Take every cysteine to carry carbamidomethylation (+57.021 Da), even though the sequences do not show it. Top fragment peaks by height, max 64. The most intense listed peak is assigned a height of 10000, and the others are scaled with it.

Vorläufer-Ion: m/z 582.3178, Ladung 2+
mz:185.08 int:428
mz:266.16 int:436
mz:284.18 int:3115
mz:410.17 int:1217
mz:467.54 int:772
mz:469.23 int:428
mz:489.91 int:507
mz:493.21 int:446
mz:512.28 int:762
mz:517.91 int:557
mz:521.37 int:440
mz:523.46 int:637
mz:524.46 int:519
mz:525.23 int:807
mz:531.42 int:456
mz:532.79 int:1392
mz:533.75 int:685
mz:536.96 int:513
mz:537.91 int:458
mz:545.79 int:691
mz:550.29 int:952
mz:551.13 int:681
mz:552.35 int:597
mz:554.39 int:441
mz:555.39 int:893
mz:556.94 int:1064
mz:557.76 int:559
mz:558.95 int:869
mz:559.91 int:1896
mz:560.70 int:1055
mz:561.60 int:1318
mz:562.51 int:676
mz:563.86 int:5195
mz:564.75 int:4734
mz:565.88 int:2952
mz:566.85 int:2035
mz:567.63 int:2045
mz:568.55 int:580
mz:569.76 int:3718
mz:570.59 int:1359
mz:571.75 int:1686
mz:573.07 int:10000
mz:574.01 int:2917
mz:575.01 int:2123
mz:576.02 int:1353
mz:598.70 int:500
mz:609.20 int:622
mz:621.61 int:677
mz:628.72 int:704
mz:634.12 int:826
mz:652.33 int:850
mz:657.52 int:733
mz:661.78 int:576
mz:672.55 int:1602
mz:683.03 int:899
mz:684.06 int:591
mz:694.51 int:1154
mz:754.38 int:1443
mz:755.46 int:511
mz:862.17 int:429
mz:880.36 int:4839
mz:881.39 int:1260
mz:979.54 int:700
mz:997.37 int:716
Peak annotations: 185.08 -> y1, 284.18 -> y2, 512.28 -> y4, 754.38 -> y6, 997.37 -> y8, 410.17 -> b3, 652.33 -> b5, 880.36 -> b7, 266.16 -> y2-18, 573.07 -> prec-18^2, 755.46 -> y6 13C, 881.39 -> b7 13C
First choice: R[Label:13C(6)15N(4)]QDLEVEVR[Label:13C(6)15N(4)], probability 98%
Modifications: a heavy SILAC label on R1 and a heavy SILAC label on R9
Monoisotopic mass: 1162.6209 Da
Bonds covered: 5 of 8
From protein: Extended synaptotagmin-2 (ESYT2, A0FGR8)
Taxon: Homo sapiens
Order not shown by the fragments: Q2-D3, L4-E5, V6-E7

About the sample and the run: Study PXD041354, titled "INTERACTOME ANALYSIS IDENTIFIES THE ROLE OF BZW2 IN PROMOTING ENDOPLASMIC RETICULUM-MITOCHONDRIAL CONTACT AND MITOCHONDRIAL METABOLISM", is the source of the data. The sample material stems from Homo sapiens. Sample conditions: strain: HEK293; material: cells; genotype: stable BZW2 expression; extract: anti-FLAG immunoprecipitation. The digestion used trypsin. Instrument = Orbitrap Fusion; fragmentation = CID. Low-resolution MS/MS; allow 0.5 m/z on fragment masses.